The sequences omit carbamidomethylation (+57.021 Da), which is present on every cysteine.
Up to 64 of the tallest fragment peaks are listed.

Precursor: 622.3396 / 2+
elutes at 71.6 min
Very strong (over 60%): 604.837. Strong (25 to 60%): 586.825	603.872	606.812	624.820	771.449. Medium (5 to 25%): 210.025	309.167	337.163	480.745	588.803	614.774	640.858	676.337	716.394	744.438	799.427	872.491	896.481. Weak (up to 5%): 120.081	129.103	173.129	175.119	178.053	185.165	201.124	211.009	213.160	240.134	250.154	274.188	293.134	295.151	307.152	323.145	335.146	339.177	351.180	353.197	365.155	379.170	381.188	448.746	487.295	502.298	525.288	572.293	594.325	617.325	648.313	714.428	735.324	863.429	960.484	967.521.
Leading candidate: VIAPM(ox)VDVEVR
Est. probability: 0.90
Alternative assignments: none close
Mods: oxidation on M5 | Monoisotopic mass: 1242.6642 Da | Matched intensity: 16% | Observed mass: 1242.665 Da
Ion assignments:
m/z 175.119: y1
m/z 185.165: a2
m/z 213.160: b2
m/z 274.188: y2
m/z 309.167: y5^2+
m/z 448.746: y8-64^2+
m/z 480.745: y8^2+
m/z 502.298: y4
m/z 617.325: y5
m/z 716.394: y6
m/z 799.427: y7-64
m/z 863.429: y7
m/z 896.481: y8-64
m/z 960.484: y8
m/z 967.521: y9-64

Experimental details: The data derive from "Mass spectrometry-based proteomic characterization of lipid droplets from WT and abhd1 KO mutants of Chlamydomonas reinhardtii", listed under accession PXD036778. This sample is of Chlamydomonas reinhardtii origin. Lipid droplets were isolated from nitrogen-starved Chlamydomonas reinhardtii wild type and two abhd1 insertional knockout mutants. Label-free proteomics compares the LD protein composition between the mutants and wild type, with three replicates each. The sample: material: isolated lipid droplets; treatment: nitrogen starvation; genotype: abhd1-2 knockout. The digesting enzyme was trypsin. Tandem mass spectra were obtained on Q Exactive HF.